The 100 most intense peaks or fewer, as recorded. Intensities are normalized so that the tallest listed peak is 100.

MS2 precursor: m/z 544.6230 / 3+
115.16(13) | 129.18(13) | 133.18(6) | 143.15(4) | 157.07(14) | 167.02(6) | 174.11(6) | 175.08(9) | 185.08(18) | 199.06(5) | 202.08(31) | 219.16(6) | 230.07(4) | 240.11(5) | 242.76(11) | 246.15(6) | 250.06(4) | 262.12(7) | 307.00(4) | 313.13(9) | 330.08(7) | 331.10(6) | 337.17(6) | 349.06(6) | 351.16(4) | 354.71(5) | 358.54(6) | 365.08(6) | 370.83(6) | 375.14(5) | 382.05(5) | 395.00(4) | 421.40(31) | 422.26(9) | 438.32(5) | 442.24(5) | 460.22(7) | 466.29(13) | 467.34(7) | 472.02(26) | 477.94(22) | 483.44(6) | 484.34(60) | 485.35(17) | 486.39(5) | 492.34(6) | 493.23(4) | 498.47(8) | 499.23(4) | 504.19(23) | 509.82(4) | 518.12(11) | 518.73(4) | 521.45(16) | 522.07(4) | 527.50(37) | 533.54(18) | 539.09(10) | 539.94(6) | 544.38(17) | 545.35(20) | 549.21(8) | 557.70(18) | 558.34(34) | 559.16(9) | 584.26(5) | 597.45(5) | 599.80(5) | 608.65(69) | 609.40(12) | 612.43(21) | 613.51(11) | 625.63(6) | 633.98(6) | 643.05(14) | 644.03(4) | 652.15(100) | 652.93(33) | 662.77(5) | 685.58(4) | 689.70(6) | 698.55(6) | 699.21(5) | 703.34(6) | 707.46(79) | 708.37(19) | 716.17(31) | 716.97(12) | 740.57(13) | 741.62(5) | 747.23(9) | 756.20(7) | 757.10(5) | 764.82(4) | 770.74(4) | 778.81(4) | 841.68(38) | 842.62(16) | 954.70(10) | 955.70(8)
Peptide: SNQSTC[Carbamidomethyl]ITQKPLVR - 99%
Molecular formula: C67H118N22O23S | Monoisotopic mass: 1630.8461 Da | Bonds covered: 10 of 13 | From protein: DNA-directed RNA polymerase subunit beta (rpoB, A9W8N8) | Precursor neutral mass: 1630.847 Da
Marked peaks:
- 157.07: y1-H2O
- 174.11: a2
- 175.08: y1
- 185.08: b2-NH3
- 202.08: b2
- 242.76: y4^2+
- 313.13: b3-NH3 or y8-H2O^3+
- 330.08: b3
- 421.40: y7^2+
- 466.29: y4-H2O
- 477.94: y8^2+ or y12^3+
- 484.34: y4
- 485.35: y4 iso1
- 518.12: b5
- 557.70: y9^2+
- 608.65: y10^2+
- 612.43: y5
- 613.51: y5 iso1
- 643.05: y11-H2O^2+
- 652.15: y11^2+
- 716.17: y12^2+
- 740.57: y6
- 741.62: y6 iso1
- 841.68: y7
- 842.62: y7 iso1
- 954.70: y8

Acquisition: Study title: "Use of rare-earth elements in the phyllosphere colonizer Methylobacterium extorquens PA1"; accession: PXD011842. organism=Methylorubrum extorquens PA1. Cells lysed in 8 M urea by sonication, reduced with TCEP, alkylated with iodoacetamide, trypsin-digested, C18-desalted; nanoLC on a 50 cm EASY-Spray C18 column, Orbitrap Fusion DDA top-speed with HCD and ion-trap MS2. The sample: strain: PA1; material: bacterial cells; setting: in planta (Arabidopsis thaliana phyllosphere). The proteins underwent trypsin digestion. These are HCD spectra acquired on Orbitrap Fusion. Expect fragment mass errors of up to 0.5 m/z.